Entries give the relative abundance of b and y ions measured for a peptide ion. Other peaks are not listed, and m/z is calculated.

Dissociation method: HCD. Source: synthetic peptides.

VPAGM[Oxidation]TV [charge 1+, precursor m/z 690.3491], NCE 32
118.086=13.0 <y1>
197.128=26.0 <b2>
219.134=11.0 <y2>
268.166=15.0 <b3>
325.187=15.0 <b4>
366.169=8.0 <y3>
423.191=4.0 <y4>
472.222=35.0 <b5>
494.228=5.0 <y5>
573.270=31.0 <b6>
591.281=100.0 <y6>

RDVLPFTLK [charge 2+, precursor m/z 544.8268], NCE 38
147.113=54.0 <y1>
242.648=3.0 <b4^2>
260.197=24.0 <y2>
272.135=9.0 <b2>
291.174=17.0 <b5^2>
361.245=11.0 <y3>
371.204=13.0 <b3>
415.232=4.0 <b7^2>
484.288=100.0 <b4>
508.313=2.0 <y4>
581.341=3.0 <b5>
605.366=6.0 <y5>
728.409=34.0 <b6>
829.457=24.0 <b7>
942.541=4.0 <b8>

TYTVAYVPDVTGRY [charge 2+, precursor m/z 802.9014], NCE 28
182.081=1.0 <y1>
265.118=16.0 <b2>
366.166=13.0 <b3>
395.204=1.0 <y3>
404.203=1.0 <y7^2>
465.234=3.0 <b4>
496.251=3.0 <y4>
536.271=8.0 <b5>
595.320=8.0 <y5>
699.335=5.0 <b6>
710.347=2.0 <y6>
798.403=3.0 <b7>
807.400=100.0 <y7>
906.468=32.0 <y8>
1069.531=45.0 <y9>
1140.568=38.0 <y10>
1239.637=11.0 <y11>
1340.684=9.0 <y12>

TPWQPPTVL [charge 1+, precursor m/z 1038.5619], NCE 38
199.108=23.0 <b2>
231.170=8.0 <y2>
332.218=2.0 <y3>
385.187=15.0 <b3>
429.271=28.0 <y4>
513.246=9.0 <b4>
526.324=100.0 <y5>

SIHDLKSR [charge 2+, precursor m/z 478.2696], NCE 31
175.119=9.0 <y1>
201.123=3.0 <b2>
262.151=3.0 <y2>
338.182=7.0 <b3>
378.212=100.0 <y6^2>
390.246=6.0 <y3>
434.754=5.0 <y7^2>
453.209=5.0 <b4>
503.330=19.0 <y4>
566.293=1.0 <b5>
618.357=40.0 <y5>
755.416=29.0 <y6>

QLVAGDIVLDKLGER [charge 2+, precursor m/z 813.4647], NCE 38
175.119=25.0 <y1>
242.150=55.0 <b2>
304.162=3.0 <y2>
341.218=33.0 <b3>
361.183=14.0 <y3>
465.274=3.0 <y8^2>
474.267=15.0 <y4>
521.816=3.0 <y9^2>
579.330=1.0 <y10^2>
602.362=100.0 <y5>
607.841=2.0 <y11^2>
643.359=4.0 <y12^2>
717.389=25.0 <y6>
830.473=39.0 <y7>
929.541=39.0 <y8>
1042.625=39.0 <y9>
1157.652=13.0 <y10>
1214.674=44.0 <y11>
1285.711=66.0 <y12>
1384.779=35.0 <y13>

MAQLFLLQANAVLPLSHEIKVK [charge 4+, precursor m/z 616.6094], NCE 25
147.113=13.8 <y1>
203.085=6.2 <b2>
331.143=12.3 <b3>
444.228=13.8 <b4>
525.819=46.1 <y9^2>
549.658=21.5 <y15^3>
582.361=38.5 <y10^2>
587.352=12.3 <y16^3>
591.296=33.8 <b5>
631.895=69.2 <y11^2>
667.414=33.8 <y12^2>
704.380=86.1 <b6>
724.435=100.0 <y13^2>
740.085=18.5 <b20^3>
759.954=93.8 <y14^2>
817.464=26.1 <b7>
823.983=56.9 <y15^2>
880.525=10.8 <y16^2>
945.523=10.8 <b8>
1050.631=41.5 <y9>
1067.143=7.7 <y19^2>
1262.783=6.2 <y11>

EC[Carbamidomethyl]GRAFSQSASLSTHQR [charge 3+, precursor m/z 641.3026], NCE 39
175.119=46.0 <y1>
220.622=7.0 <y3^2>
290.081=9.0 <b2>
303.178=21.0 <y2>
314.662=10.0 <y5^2>
371.204=6.0 <y6^2>
414.720=5.0 <y7^2>
440.236=24.0 <y3>
503.203=13.0 <b4>
541.284=25.0 <y4>
574.240=5.0 <b5>
628.316=100.0 <y5>
721.309=13.0 <b6>
741.400=33.0 <y6>
808.341=24.0 <b7>
816.914=5.0 <y15^2>
828.432=73.0 <y7>
896.929=5.0 <y16^2>
899.469=29.0 <y8>
936.399=15.0 <b8>
986.501=35.0 <y9>
1023.431=10.0 <b9>
1094.468=5.0 <b10>
1181.500=7.0 <b11>